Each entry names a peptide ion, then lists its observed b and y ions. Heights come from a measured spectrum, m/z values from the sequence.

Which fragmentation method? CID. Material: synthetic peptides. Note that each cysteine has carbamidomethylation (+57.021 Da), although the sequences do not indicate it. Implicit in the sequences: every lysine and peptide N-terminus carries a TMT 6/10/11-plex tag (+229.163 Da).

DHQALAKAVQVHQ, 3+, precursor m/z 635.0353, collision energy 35
284.1353, 0.080 (y(2))
305.6609, 0.030 (b(3)^2)
341.1795, 0.050 (b(4)^2)
345.1971, 0.060 (b(1))
383.2037, 0.030 (y(3))
397.7216, 0.030 (b(5)^2)
433.2401, 0.020 (b(6)^2)
482.2561, 0.030 (b(2))
511.2623, 0.030 (y(4))
519.8165, 0.010 (y(7)^2)
555.3351, 0.020 (y(8)^2)
610.3146, 0.060 (b(3))
611.8691, 0.200 (b(7)^2)
647.3876, 0.150 (b(8)^2)
681.3517, 0.050 (b(4))
696.9218, 0.340 (b(9)^2)
711.4249, 0.010 (y(11)^2)
760.9511, 0.740 (b(10)^2)
779.9544, 0.090 (y(12)^2)
794.4358, 0.030 (b(5))
810.4853, 1.000 (b(11)^2)
865.4730, 0.070 (b(6))
879.0148, 0.110 (b(12)^2)

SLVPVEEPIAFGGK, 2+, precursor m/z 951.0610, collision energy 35
317.2022, 0.100 (b(1))
376.2757, 0.010 (y(1))
430.2863, 0.290 (b(2))
433.2972, 0.020 (y(2))
490.3187, 0.080 (y(3))
529.3547, 0.590 (b(3))
626.4075, 0.010 (b(4))
637.3871, 0.080 (y(4))
638.3610, 0.010 (y(10)^2)
708.4242, 0.090 (y(5))
725.4759, 0.050 (b(5))
736.4215, 0.010 (y(12)^2)
854.5185, 0.080 (b(6))
918.5610, 0.270 (y(7))
983.5611, 0.130 (b(7))
1047.6036, 0.100 (y(8))
1176.6462, 0.070 (y(9))
1193.6979, 0.040 (b(9))
1264.7350, 0.040 (b(10))
1275.7146, 0.020 (y(10))
1372.7673, 1.000 (y(11))
1411.8035, 0.040 (b(11))
1471.8358, 0.060 (y(12))
1584.9199, 0.020 (y(13))

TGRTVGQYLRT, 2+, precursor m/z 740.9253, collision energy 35
331.2179, 0.015 (b(1))
465.2719, 0.015 (b(7)^2)
544.3405, 0.045 (b(3))
547.3093, 0.075 (y(9)^2)
552.3140, 0.030 (y(4))
575.8200, 0.030 (y(10)^2)
603.3456, 0.134 (b(9)^2)
645.3881, 0.030 (b(4))
680.3726, 0.045 (y(5))
681.3962, 1.000 (b(10)^2)
836.4625, 0.045 (y(7))
929.5366, 0.015 (b(7))
937.5101, 0.090 (y(8))
1092.6000, 0.030 (b(8))
1205.6840, 0.060 (b(9))

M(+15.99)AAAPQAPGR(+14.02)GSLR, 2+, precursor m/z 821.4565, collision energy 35
288.2030, 0.070 (y(2))
375.2350, 0.030 (y(3))
377.2056, 0.130 (b(1))
378.7274, 0.060 (y(7)^2)
414.2459, 0.080 (y(8)^2)
432.2565, 0.220 (y(4))
448.2427, 0.130 (b(2))
478.2752, 0.020 (y(9)^2)
519.2798, 0.320 (b(3))
526.8016, 1.000 (y(10)^2)
562.3202, 0.300 (y(11)^2)
590.3170, 0.710 (b(4))
597.8387, 0.160 (y(12)^2)
602.3733, 0.070 (y(5))
605.8318, 0.050 (b(10)^2)
633.3573, 0.550 (y(13)^2)
634.3426, 0.040 (b(11)^2)
659.3947, 0.070 (y(6))
677.8586, 0.070 (b(12)^2)
687.3697, 0.080 (b(5))
734.4006, 0.420 (b(13)^2)
756.4475, 0.670 (y(7))
815.4283, 0.110 (b(6))
827.4846, 0.170 (y(8))
886.4654, 0.210 (b(7))
955.5432, 0.030 (y(9))
1040.5397, 0.050 (b(9))
1052.5959, 0.740 (y(10))
1123.6331, 0.220 (y(11))
1194.6702, 0.070 (y(12))
1210.6564, 0.160 (b(10))
1265.7073, 0.130 (y(13))
1267.6779, 0.050 (b(11))
1354.7098, 0.070 (b(12))
1467.7939, 0.480 (b(13))

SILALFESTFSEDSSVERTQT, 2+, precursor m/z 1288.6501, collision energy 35
430.2863, 0.160 (b(2))
505.2729, 0.090 (y(4))
543.3704, 0.350 (b(3))
614.4075, 0.560 (b(4))
634.3155, 0.050 (y(5))
727.4915, 0.500 (b(5))
733.3839, 0.040 (y(6))
820.4159, 0.090 (y(7))
874.5599, 0.320 (b(6))
907.4479, 1.000 (y(8))
925.4080, 0.020 (y(16)^2)
981.9500, 0.020 (y(17)^2)
1003.6025, 0.560 (b(7))
1017.4686, 0.020 (y(18)^2)
1022.4749, 0.210 (y(9))
1074.0106, 0.030 (y(19)^2)
1090.6345, 0.210 (b(8))
1114.5679, 0.190 (b(18)^2)
1130.5526, 0.050 (y(20)^2)
1151.5175, 0.140 (y(10))
1165.0917, 0.140 (b(19)^2)
1191.6823, 0.090 (b(9))
1229.1210, 0.550 (b(20)^2)
1238.5496, 0.460 (y(11))
1338.7506, 0.090 (b(10))
1385.6179, 0.290 (y(12))
1425.7827, 0.100 (b(11))
1486.6656, 0.230 (y(13))
1554.8253, 0.110 (b(12))
1573.6976, 0.620 (y(14))
1669.8523, 0.780 (b(13))
1702.7402, 0.430 (y(15))
1756.8843, 0.070 (b(14))
1843.9163, 0.030 (b(15))
1849.8086, 0.730 (y(16))
1942.9847, 0.040 (b(16))
1962.8927, 0.310 (y(17))